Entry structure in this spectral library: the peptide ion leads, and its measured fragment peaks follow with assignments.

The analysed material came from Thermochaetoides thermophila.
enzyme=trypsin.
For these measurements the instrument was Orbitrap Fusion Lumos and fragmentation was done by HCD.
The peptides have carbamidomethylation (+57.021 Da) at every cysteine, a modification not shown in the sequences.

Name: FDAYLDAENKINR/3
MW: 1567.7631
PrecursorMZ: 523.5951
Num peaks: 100
183.113 2
185.128 20
187.071 6 int(DA)
190.086 2
191.118 10
201.087 2 int(AE)
201.123 6 int(LD-CO)
207.113 32
217.097 38
226.119 2
229.118 9 int(LD)
235.108 81 a_2
243.145 2 int(NK)
245.092 1 b_2-H2O
249.160 17 int(YL-CO)
253.191 2
263.103 78 b_2
272.136 2 y_2-NH3
277.155 5 int(YL)
288.135 3
289.162 14 y_2
294.181 7
295.185 10
298.213 2
300.156 4 int(LDA)
304.130 2
305.113 5
306.145 2 a_3
314.183 2 y_5-NH3++
316.114 2 int(DAE)
316.130 1 b_3-H2O
322.696 5 y_5++
332.124 2
333.177 3
334.140 20 b_3
348.192 3 int(AYL)
350.135 19 int(DAY)
376.187 1
378.212 3 y_6-H2O++
387.218 2 y_6++
392.182 9 int(YLD)
402.246 22 y_3
414.223 3 y_7-NH3++
422.233 2
422.736 30 y_7++
429.198 2 int(LDAE)
431.237 3
435.224 1
446.261 2
451.198 10
463.219 8 int(DAYL)
469.208 3 a_4
471.244 2 y_8-H2O++
471.737 5 y_8-NH3++
480.249 39 y_8++
497.203 1 b_4
517.298 2
527.786 4 y_9-H2O++
528.280 7 y_9-NH3++
530.341 12 y_4
534.258 1
536.791 75 y_9++
578.245 2
604.331 2
609.317 3 y_10-H2O++
609.811 5 y_10-NH3++
618.323 58 y_10++
627.358 3 y_5-NH3
644.384 32 y_5
644.836 2 y_11-H2O++
645.330 5 y_11-NH3++
653.841 83 y_11++
661.352 15
671.336 2
702.349 7 y_12-H2O++
702.846 9 y_12-NH3++
711.354 56 y_12++
730.374 2
748.383 37
755.416 2 y_6-H2O
756.402 3 y_6-NH3
758.368 1
773.426 29 y_6
784.421 2
826.454 1 y_7-H2O
827.438 5 y_7-NH3
843.457 2
844.463 50 y_7
861.467 32
898.462 1
932.504 12
941.479 5 y_8-H2O
942.466 12 y_8-NH3
959.489 100 y_8
1018.519 2
1054.562 2 y_9-H2O
1055.551 5 y_9-NH3
1072.574 47 y_9
1133.551 2
1235.637 4 y_10
ID confidence: 99%

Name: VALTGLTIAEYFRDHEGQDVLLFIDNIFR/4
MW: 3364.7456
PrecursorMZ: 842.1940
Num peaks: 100
185.128 4 int(AL)
187.144 8 int(LT-CO)
215.139 11 int(LT)
227.138 4
233.164 13 int(LF-CO)
239.175 8
254.149 7 int(LTG-H2O)
261.159 7 int(LF)
272.160 11 int(LTG)
284.196 10 b_3
286.176 4 int(ALT)
305.160 6 y_2-NH3
322.187 7 y_2
343.160 5 int(QDV)
343.197 4 int(ALTG)
355.198 10
357.249 6 a_4
367.235 5 b_4-H2O
373.208 6 int(TGLT)
385.244 7 b_4
456.280 4
462.749 5 y_7++
468.281 5
539.319 4
549.314 47 y_4
664.341 58 y_5
674.781 5
688.846 3
700.345 6
733.365 5
767.365 4
777.346 4
777.425 58 y_6
780.855 4
781.847 9
831.378 8
859.920 4
866.898 15
887.921 8
907.466 4 y_7-NH3
907.933 4
916.435 11
916.937 14
917.428 23
924.493 100 y_7
938.141 4
938.476 7
944.961 6
966.956 12
972.978 8
973.968 19
975.833 4
994.846 12
1000.983 4
1001.498 4 b_18++
1009.494 9
1014.999 4
1020.555 3 y_8-NH3
1023.501 26
1028.194 11 y_26+++
1029.515 4
1037.577 59 y_8
1044.544 4
1050.016 5 b_19-H2O++
1059.018 32 b_19++
1060.218 4
1065.886 11 y_27+++
1066.037 5
1071.532 5
1080.039 20
1089.898 5
1094.558 4
1099.546 4 b_20-H2O++
1108.552 26 b_20++
1116.062 5
1117.572 4 y_18++
1118.583 5
1137.076 5
1150.660 20 y_9
1165.092 29 b_21++
1199.099 6 y_19++
1221.635 8 b_22++
1222.136 20 b_22++ M+1
1249.728 11 y_10
1263.625 8 y_20++
1277.511 4
1281.658 4
1290.649 4
1291.134 4
1295.169 4 b_23++
1299.142 18 y_21++
1348.556 7
1355.678 9 y_22++
1364.761 4 y_11
1365.753 5 y_11 M+1
1406.206 9 y_23++
1549.847 5 y_13
1550.843 6 y_13 M+1
1562.685 4
1679.866 4
ID confidence: 99%

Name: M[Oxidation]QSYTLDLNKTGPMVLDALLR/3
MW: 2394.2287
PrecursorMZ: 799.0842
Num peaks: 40
212.102 24 b_2-CH4SO
212.426 9
226.118 24
243.145 9 int(NK)
259.075 25 b_2-NH3
267.051 9
276.101 56 b_2
288.202 9 y_2
299.135 10 b_3-CH4SO
314.171 9
316.663 11
330.165 13 int(TLD)
341.550 10
344.701 10
363.134 19 b_3
405.225 9
472.324 46 y_4
501.385 9
587.351 24 y_5
657.380 12 y_12++
700.435 36 y_6
714.404 14 y_13++
714.908 16 y_13++ M+1
762.434 10 y_14-NH3++
770.943 13 y_14++
828.459 17 y_15++
833.300 10
889.440 10
930.542 26 y_8
935.528 26 y_17++
1017.060 22 y_18++
1027.596 61 y_9
1051.563 14 y_19-H2O++
1060.573 58 y_19++
1084.616 100 y_10
1085.503 11
1116.088 12 y_20-NH3++
1185.664 99 y_11
1427.802 12 y_13
1428.818 14 y_13 M+1
ID confidence: 99%

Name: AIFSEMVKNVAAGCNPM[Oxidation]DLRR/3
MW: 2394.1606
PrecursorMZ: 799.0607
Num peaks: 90
185.128 52 b_2
199.071 4
207.112 7
217.081 5
222.655 11 y_3++
227.869 3
235.107 9
270.107 4
287.174 6
299.047 4
332.196 13 b_3
346.137 11 int(FSE-H2O)
348.121 10 int(SEM)
364.149 11 int(FSE)
402.211 6 y_6++
419.228 7 b_4
444.302 28 y_3
447.153 4
447.188 6 int(SEMV)
478.437 4
492.248 4
530.258 7 b_5-H2O
542.302 6 y_4-NH3
544.476 4
548.268 4 b_5
606.796 9 y_11-CH4SO++
618.739 4
638.795 14 y_11++
638.985 4
656.332 10 y_12-CH4SO++
659.652 9
661.302 4 b_6-H2O
667.329 15
671.232 4
679.305 6 b_6
688.330 10 y_12++
688.661 17 y_18+++
688.995 28 y_18+++ M+1
698.333 4
710.348 4
710.680 9
713.351 26 y_13-CH4SO++
716.351 23
716.418 4
716.685 34
732.018 7
737.684 42 y_19+++
738.017 74 y_19+++ M+1
742.876 6
745.349 25 y_13++
754.382 7
768.891 6
775.383 4 y_20+++
775.713 10 y_20+++ M+1
777.398 46 y_14-CH4SO++
778.059 62
784.924 4
785.419 5
793.721 4
809.397 42 y_14++
819.401 7
826.933 27 y_15-CH4SO++
837.409 5
858.932 19 y_15++
859.432 26 y_15++ M+1
892.453 33 y_16-CH4SO++
921.373 5
924.451 29 y_16++
924.952 40 y_16++ M+1
947.966 5
956.972 27 y_17-CH4SO++
979.973 4 y_17-H2O++
988.971 20 y_17++
991.984 7
1000.488 59 y_18-CH4SO++
1002.007 5
1023.482 6 y_18-H2O++
1023.986 8 y_18-H2O++ M+1
1032.487 41 y_18++
1065.014 5
1065.516 11
1074.021 68 y_19-CH4SO++
1074.522 100 y_19-CH4SO++ M+1
1097.514 9 y_19-NH3++
1106.019 48 y_19++
1106.522 80 y_19++ M+1
1116.501 5 y_9-H2O
1195.568 5
1295.608 5
1703.225 4
ID confidence: 99%

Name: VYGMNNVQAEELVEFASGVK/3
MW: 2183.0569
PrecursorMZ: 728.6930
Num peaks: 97
183.075 2
183.149 4
185.128 4
185.165 5
187.107 3 y_4-NH3++
191.085 9
196.772 2
197.128 4
199.144 3
201.087 7
201.123 9
211.143 3
213.159 4
215.138 4
219.079 17
227.207 2
229.118 9
235.144 9 a_2
259.092 5
268.165 5
278.184 14
279.097 3
284.124 8
288.203 5
303.203 5 y_3
314.170 3
330.129 5 int(AEE)
342.213 3
348.122 16
350.134 3
351.200 3
359.240 12
364.740 3
379.197 4
389.682 3
390.234 10 y_4
399.151 7
401.034 3
426.199 2
458.186 3 int(QAEE)
458.308 3
461.207 5
461.271 6 y_5
477.188 3
499.199 2
512.703 3
516.225 5
538.334 3
546.294 3
555.361 100
565.240 4 b_5
580.741 4
591.249 3
608.340 17 y_6
616.252 3
622.221 4
636.744 5
651.253 3
651.749 8
662.260 6 b_6-NH3
666.391 11
679.287 9 b_6
684.403 62
694.856 3 y_13-H2O++
701.785 3
710.299 6
719.377 3 y_7-H2O
737.382 38 y_7
751.320 4
778.354 8 b_7
783.472 61
818.901 4
836.451 33 y_8
847.907 6
882.539 18
889.387 7 b_8-NH3
906.412 8 b_8
923.348 4
949.533 14 y_9
960.422 4 b_9-NH3
977.448 8 b_9
994.390 4
997.565 22
1024.402 5
1078.573 10 y_10
1106.501 4 b_10
1110.435 4
1152.435 4
1160.629 7
1207.628 4 y_11
1235.387 3
1235.535 13 b_11
1236.559 3
1272.480 10
1278.653 7 y_12
1302.484 7
1371.550 4
ID confidence: 99%